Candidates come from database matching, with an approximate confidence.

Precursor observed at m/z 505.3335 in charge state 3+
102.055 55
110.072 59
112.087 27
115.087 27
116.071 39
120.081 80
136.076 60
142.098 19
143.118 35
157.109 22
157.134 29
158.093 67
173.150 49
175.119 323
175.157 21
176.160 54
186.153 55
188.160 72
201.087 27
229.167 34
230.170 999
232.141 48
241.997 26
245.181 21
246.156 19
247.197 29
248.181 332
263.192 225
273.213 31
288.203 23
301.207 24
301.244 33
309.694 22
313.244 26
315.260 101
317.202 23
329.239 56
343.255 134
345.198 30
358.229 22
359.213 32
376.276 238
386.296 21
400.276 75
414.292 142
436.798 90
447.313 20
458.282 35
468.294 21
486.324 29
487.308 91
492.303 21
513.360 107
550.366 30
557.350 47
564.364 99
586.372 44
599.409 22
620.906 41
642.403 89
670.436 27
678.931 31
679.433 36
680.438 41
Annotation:
ion	m/z
y1	175.119
y6 2+	436.798
y9 2+	586.372
b1	343.255
b2	414.292
b3	513.360
b4	642.403
b7 2+	564.364
b8 2+	620.906
b9 2+	670.436
y1-H2O	157.109
y1-NH3	158.093
a1	315.260
a2	386.296
internal AGK[+229.1629]	486.324
internal AGK[+229.1629]L	599.409
imm E	102.055
imm R-NH3	112.087
tag ion	230.170
Best hit: [+229.1629]-IAVEAGK[+229.1629]LVR
Confidence in the match: 99%
Calculated monoisotopic mass: 1512.9757 Da | Error: +1.9 ppm | Bond coverage: 7 of 9 | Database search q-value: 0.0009 | Residues the ladder does not order: A5-K7

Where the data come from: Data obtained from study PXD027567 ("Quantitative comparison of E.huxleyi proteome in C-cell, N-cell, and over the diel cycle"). Taxon: Emiliania huxleyi. Digested with trypsin. The instrument was Q Exactive HF, and the fragmentation method was HCD.